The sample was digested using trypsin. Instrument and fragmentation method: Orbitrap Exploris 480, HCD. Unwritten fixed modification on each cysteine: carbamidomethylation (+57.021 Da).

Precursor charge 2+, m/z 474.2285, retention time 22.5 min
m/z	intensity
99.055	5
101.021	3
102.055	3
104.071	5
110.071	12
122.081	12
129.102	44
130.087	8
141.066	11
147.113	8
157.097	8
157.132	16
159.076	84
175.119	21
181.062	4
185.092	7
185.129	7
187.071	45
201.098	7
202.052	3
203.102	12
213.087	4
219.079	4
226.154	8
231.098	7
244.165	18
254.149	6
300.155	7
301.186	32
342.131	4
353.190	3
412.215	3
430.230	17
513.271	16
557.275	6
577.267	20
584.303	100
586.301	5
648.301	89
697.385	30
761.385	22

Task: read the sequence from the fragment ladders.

A precursor at m/z 474.2285 with charge 2+ means a neutral mass of 946.442 Da.

y ladder (C-terminus first), start = water + proton (19.018):
y1 147.113: +128.095 = K
y2 244.165: +97.052 = P
y3 301.186: +57.021 = G
y4 430.230: +129.044 = E
y5 577.267: +147.037 = M(+15.99)
y6 648.301: +71.034 = A
y7 761.385: +113.084 = L/I
What is left from the last y ion to MH+: 186.06 = possibly W, or A + D, or E + G (order not shown)

b ladder (N-terminus first), start = proton (1.007):
b ion 187.071: +186.064 = possibly W, or A + D, or E + G (order not shown)
b ion 300.155: +113.084 = L/I

Result: (186.064 Da)LAM[Oxidation]EGPK, incomplete where a mass is shown. Read L as L or I.

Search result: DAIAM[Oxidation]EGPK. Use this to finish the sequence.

186.064 Da is DA, whose residues add up to 186.064.
Whole peptide: calculated 946.443 Da, measured 946.442.

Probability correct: 99%
Assignments:
y6-CH4SO: 584.30
y6: 648.30
a2: 159.08
b2: 187.07
y1-H2O: 129.10
y3: 301.19
y7-CH4SO: 697.39
y7: 761.39
y5: 577.27
y2: 244.17
y4: 430.23
internal AI-CO: 157.13
y5-CH4SO: 513.27
y1: 147.11
y2-H2O: 226.15
y1-NH3: 130.09
b3: 300.16
internal AI: 185.13
internal AM[Oxidation]: 219.08
y4-H2O: 412.22
imm. E: 102.06